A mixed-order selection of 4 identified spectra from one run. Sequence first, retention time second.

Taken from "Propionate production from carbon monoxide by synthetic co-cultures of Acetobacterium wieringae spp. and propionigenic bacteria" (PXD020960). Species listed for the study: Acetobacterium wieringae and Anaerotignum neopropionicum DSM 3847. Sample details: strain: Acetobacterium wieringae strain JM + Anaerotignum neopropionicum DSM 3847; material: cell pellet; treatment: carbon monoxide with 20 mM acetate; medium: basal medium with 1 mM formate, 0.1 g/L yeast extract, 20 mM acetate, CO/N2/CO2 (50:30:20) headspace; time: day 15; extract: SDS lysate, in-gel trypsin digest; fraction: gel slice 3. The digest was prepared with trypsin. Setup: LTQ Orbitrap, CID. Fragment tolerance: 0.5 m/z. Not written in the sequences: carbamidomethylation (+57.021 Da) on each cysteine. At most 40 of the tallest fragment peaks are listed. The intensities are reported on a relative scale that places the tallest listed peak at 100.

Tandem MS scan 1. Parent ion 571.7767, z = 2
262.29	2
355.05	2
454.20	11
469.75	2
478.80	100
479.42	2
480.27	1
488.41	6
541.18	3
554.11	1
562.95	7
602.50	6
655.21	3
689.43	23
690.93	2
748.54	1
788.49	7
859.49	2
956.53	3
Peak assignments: 478.80 (y9^2+), 689.43 (y6), 454.20 (b5), 562.95 (p-H2O^2+), 788.49 (y7), 488.41 (y4), 602.50 (y5), 541.18 (b6), 956.53 (y9), 655.21 (b7), 262.29 (y2)
Likeliest peptide: GEPAVSNPESR
P(correct): 0.99
RT: 13.4 min

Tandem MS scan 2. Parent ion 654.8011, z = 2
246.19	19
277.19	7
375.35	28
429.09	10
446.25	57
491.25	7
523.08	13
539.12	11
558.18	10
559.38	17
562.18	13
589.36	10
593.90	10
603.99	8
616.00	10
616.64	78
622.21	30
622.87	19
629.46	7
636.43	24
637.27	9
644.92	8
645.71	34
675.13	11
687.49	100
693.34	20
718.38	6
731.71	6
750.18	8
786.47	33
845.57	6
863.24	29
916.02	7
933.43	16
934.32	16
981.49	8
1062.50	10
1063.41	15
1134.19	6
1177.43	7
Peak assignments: 687.49 (y7), 616.64 (y6), 446.25 (y4), 645.71 (p-H2O^2+), 786.47 (y8), 622.21 (b5), 863.24 (b8), 375.35 (y3), 693.34 (b6), 246.19 (y2), 559.38 (y5), 933.43 (y9), 1063.41 (b10), 523.08 (b4), 675.13 (b6-H2O), 589.36 (y11^2+), 429.09 (y4-NH3), 1062.50 (y10), 603.99 (b5-H2O), 750.18 (b7), 1177.43 (y11), 845.57 (b8-H2O)
Likeliest peptide: MDEM(ox)VAGLAEAR
P(correct): 0.99
RT: 24.1 min

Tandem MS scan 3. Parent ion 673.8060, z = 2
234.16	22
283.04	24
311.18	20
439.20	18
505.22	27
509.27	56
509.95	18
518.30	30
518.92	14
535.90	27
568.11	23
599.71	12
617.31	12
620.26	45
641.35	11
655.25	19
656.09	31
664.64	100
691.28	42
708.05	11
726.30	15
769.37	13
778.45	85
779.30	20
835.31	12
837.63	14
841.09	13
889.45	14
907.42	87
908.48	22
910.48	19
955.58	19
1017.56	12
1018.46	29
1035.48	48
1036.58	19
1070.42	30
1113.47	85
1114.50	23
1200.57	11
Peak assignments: 664.64 (p-H2O^2+), 1113.47 (b9), 1070.42 (y9), 535.90 (y9^2+), 1114.50 (b9 M+1), 234.16 (y2), 955.58 (y8), 769.37 (y6), 617.31 (y10^2+), 835.31 (b7), 1200.57 (b10), 641.35 (y5)
Likeliest peptide: LYDGEKEYDSK
P(correct): 0.98
RT: 14.8 min

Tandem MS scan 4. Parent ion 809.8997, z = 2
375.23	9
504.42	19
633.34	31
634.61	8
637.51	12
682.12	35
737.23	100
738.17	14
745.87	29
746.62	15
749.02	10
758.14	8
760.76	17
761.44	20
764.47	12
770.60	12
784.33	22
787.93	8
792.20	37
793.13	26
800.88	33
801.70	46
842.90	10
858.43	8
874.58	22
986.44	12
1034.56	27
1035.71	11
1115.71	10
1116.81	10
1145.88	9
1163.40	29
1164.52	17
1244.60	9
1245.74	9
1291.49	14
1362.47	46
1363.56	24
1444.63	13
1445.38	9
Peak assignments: 801.70 (p-NH3^2+), 1362.47 (y11), 682.12 (y11^2+), 800.88 (p-H2O^2+), 633.34 (y5), 745.87 (y12^2+), 1163.40 (y9), 1034.56 (y8), 1363.56 (y11 M+1), 874.58 (y7), 761.44 (y6), 504.42 (y4), 1164.52 (y9 M+1), 1291.49 (y10), 1444.63 (b12), 986.44 (b8), 637.51 (y10-H2O^2+), 1035.71 (y8 M+1), 1115.71 (b9), 375.23 (y3), 1244.60 (b10), 858.43 (b7)
Likeliest peptide: KQAQECLKEEAER
P(correct): 0.99
RT: 13.0 min